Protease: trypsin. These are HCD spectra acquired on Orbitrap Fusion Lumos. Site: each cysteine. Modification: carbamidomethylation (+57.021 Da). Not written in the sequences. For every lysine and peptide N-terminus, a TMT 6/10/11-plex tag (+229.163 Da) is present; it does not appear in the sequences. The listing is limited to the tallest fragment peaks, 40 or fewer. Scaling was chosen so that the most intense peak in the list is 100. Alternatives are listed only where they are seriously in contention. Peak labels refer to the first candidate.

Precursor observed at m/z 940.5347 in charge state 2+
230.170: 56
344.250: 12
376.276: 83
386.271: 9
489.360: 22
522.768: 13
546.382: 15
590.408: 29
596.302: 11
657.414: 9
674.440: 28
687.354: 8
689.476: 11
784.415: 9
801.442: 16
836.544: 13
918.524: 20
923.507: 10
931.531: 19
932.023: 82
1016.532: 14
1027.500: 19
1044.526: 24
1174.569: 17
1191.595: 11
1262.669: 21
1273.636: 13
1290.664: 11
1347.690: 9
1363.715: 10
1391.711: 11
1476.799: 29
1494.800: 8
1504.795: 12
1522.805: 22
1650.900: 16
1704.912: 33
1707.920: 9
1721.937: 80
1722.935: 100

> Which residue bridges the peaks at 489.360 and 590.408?
Here the gap is 101.048, a match for threonine (T) with its residue mass of 101.048.

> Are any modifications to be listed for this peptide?
No, there is none to report.

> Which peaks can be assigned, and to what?
230.170	whole tag
376.276	y(1)
386.271	b(1)
489.360	y(2)
522.768	b(7)(2+)
590.408	y(3)
596.302	b(8)(2+)
687.354	b(10)-H2O(2+)
689.476	y(4)
784.415	b(5)-NH3
801.442	b(5)
836.544	y(5)
931.531	p-H2O(2+)
932.023	p-NH3(2+)
1016.532	a(7)
1027.500	b(7)-NH3
1044.526	b(7)
1174.569	b(8)-NH3
1191.595	b(8)
1262.669	a(9)
1273.636	b(9)-NH3
1290.664	b(9)
1363.715	a(10)
1391.711	b(10)
1476.799	y(11)-H2O
1494.800	y(11)
1504.795	b(11)

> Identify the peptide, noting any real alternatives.
1) RTNAENEFVTIK (confidence 99%)